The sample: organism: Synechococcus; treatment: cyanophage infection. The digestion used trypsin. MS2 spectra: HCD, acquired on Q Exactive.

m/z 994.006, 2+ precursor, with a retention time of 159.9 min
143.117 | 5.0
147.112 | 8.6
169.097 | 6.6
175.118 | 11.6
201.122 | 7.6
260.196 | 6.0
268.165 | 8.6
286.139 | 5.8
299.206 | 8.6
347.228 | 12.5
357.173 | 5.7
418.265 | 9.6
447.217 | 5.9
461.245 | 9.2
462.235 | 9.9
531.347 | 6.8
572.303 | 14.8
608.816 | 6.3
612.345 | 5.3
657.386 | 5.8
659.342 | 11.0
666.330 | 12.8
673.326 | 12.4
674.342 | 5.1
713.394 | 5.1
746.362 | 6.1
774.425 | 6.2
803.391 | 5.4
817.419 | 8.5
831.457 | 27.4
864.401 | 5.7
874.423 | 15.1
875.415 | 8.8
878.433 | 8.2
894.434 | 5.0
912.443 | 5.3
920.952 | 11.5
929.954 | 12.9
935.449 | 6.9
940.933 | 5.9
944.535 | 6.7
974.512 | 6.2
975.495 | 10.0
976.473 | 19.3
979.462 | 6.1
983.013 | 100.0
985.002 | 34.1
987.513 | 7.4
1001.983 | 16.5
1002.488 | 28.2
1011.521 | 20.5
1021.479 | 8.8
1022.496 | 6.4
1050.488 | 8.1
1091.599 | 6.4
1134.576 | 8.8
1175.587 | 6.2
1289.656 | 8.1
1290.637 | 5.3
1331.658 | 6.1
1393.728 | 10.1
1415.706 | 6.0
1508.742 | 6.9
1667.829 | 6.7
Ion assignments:
m/z 147.112: y1+ +K
m/z 260.196: y2+ +L
m/z 347.228: y3+ +S
m/z 418.265: y4+ +A
m/z 531.347: y5+ +L
m/z 1415.706: y15+
m/z 894.434: y19++
m/z 929.954: y20++ +A
m/z 299.206: b3+ +KAV
m/z 572.303: b6+ +SAD
m/z 659.342: b7+ +S
m/z 746.362: b8+ +S
m/z 803.391: b9+ +G
m/z 874.423: b10+ +A
m/z 1021.479: b11+ +F
m/z 1134.576: b12+ +I
m/z 864.401: b19++
m/z 920.952: b20++ +L
m/z 912.443: b20-NH3++
m/z 985.002: p-H2O++
Likeliest peptide: KAVSADSSGAFIGGGELASLK and a sodium ion in place of a proton (+21.982 Da), position not fixed by the fragments, 0.90